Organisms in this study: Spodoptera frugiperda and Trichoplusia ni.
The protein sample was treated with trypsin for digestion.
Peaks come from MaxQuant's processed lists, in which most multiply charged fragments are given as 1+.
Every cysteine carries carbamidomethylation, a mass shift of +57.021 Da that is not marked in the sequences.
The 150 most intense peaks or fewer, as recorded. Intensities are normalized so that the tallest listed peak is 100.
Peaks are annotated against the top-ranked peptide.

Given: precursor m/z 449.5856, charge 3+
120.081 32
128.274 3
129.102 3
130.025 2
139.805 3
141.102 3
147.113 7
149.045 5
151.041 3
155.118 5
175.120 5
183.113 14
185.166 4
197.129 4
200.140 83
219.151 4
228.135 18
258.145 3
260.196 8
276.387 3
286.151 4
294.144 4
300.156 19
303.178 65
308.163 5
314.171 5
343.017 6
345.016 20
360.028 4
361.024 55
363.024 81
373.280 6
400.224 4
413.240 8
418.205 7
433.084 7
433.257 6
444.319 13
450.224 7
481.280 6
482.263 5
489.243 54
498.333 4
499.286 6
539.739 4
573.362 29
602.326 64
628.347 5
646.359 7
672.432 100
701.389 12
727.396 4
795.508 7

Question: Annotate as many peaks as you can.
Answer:
y2: 303.18
y5: 602.33
y4: 489.24
immonium F: 120.08
internal LAD: 300.16
y6: 701.39
b6: 646.36
y3: 418.21
b5: 499.29
b5-H2O: 481.28
b5-NH3: 482.26
y1: 175.12
b6-H2O: 628.35
b4: 400.22
y2-NH3: 286.15
internal SAV: 258.15

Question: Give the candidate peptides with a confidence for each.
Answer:
- QLSAVFVLADQR: secure

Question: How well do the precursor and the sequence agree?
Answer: The m/z calculates to 449.5857, so the error is -0.3 ppm.